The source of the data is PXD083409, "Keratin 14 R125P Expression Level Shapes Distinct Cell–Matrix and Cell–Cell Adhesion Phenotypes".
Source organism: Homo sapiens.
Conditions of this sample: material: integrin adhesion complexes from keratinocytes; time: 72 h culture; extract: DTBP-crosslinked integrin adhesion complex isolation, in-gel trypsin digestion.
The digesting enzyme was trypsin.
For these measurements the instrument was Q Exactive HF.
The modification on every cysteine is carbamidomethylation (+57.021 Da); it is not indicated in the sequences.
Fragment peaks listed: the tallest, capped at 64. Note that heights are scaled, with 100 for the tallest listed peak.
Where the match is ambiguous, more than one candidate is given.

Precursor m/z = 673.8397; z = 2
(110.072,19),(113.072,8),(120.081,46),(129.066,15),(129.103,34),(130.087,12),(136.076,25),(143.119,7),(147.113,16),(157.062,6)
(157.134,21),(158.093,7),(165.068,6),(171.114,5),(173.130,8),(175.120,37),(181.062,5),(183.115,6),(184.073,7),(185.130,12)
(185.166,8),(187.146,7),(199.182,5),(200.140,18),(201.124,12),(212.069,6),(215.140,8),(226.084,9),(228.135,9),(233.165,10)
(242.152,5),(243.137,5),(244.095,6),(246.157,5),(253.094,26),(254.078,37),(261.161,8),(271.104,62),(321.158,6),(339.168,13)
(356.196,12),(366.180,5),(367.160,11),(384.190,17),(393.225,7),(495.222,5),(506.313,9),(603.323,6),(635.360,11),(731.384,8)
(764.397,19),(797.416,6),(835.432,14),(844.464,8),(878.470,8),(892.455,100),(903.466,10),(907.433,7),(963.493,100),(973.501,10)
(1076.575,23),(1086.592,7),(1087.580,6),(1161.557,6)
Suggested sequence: [Acetyl]-NNLAGAEELFAR
Confidence: 0.45
Precursor neutral mass: 1345.665 Da
Peaks accounted for: {"F immonium": 120.081, "a1": 129.066, "b1": 157.062, "internal-LA-CO": 157.134, "y1-NH3": 158.093, "y1": 175.120, "internal-LA": 185.130, "internal-NL-CO": 200.140, "internal-EL-CO": 215.140, "internal-NL": 228.135, "internal-LF-CO": 233.165, "internal-LAG": 242.152, "internal-EL": 243.137, "y2": 246.157, "b2-H2O": 253.094, "b2-NH3": 254.078, "internal-LF": 261.161, "b2": 271.104, "a3": 356.196, "b3-H2O": 366.180, "b3-NH3": 367.160, "b3": 384.190, "y3": 393.225, "b5-NH3": 495.222, "y4": 506.313, "y5": 635.360, "y6": 764.397, "y7": 835.432, "y8": 892.455, "y9": 963.493, "y10": 1076.575}